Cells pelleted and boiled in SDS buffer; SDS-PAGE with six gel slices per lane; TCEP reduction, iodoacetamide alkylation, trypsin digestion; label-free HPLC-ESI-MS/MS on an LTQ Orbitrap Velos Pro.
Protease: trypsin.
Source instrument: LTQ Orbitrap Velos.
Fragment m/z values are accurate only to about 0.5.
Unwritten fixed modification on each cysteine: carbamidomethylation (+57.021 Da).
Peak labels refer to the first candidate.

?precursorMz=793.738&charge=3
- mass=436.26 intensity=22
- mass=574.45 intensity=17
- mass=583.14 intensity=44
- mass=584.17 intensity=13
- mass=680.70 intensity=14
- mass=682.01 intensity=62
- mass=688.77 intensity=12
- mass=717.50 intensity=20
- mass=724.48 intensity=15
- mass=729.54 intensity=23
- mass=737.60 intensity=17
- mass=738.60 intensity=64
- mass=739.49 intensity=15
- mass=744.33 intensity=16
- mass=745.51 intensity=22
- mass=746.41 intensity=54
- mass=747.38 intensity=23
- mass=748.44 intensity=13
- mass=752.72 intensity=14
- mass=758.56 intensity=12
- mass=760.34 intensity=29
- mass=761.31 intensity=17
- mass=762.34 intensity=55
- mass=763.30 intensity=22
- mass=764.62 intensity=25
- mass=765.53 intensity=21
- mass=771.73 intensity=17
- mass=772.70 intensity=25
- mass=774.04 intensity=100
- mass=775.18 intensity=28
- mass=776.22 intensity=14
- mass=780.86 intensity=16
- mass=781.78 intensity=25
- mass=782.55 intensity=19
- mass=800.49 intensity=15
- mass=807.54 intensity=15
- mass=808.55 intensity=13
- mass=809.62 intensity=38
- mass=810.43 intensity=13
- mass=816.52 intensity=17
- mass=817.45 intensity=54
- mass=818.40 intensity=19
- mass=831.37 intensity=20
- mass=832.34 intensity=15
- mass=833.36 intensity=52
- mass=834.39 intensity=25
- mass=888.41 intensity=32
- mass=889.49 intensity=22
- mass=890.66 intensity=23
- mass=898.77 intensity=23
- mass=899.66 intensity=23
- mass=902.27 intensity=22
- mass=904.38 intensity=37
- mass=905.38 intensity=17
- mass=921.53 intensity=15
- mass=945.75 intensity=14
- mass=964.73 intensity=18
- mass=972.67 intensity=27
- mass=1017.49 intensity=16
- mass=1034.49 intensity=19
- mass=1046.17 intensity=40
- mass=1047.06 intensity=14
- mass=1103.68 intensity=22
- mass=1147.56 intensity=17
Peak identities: 436.26 (y3) | 574.45 (b12²⁺) | 682.01 (b15²⁺) | 738.60 (b16²⁺) | 744.33 (y5-H2O) | 758.56 (y14²⁺) | 762.34 (y5) | 763.30 (y5+i) | 774.04 (b17²⁺) | 807.54 (b8) | 809.62 (b18²⁺) | 833.36 (y6) | 834.39 (y6+i) | 904.38 (y7) | 905.38 (y7+i) | 921.53 (b10 or y18²⁺) | 1017.49 (y8) | 1034.49 (b11) | 1046.17 (b21²⁺) | 1147.56 (b12)
Call: HLADTGVLGGIISGAIAAYM(diox)FNR, probability 90%
Modifications: dioxidation on M20; Chemical formula: C105H167N29O32S; Calculated mass: 2378.2053 Da; Cleavages seen: 10 of 22; Observed mass: 2378.192 Da